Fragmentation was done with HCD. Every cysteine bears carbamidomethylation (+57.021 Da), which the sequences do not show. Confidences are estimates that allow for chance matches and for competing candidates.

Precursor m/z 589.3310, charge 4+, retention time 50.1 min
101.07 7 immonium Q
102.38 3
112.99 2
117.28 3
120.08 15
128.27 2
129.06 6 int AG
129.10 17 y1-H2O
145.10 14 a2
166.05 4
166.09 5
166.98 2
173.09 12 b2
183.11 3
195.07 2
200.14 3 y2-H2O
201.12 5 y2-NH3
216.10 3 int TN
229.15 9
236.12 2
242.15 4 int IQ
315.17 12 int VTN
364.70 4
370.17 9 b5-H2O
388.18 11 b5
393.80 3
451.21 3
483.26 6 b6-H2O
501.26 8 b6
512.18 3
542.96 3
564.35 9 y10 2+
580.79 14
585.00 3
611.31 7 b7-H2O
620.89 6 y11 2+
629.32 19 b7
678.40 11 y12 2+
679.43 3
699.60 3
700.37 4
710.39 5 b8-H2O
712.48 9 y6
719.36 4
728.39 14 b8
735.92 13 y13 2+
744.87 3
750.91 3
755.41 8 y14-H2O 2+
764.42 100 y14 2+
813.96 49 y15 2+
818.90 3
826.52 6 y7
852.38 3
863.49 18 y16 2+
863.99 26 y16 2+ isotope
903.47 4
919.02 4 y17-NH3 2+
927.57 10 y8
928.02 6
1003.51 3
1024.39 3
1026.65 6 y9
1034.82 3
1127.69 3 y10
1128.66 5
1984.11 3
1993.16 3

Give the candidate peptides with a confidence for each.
{"TASAGIQVVGDDLTVTNPKRIAK": "99%"}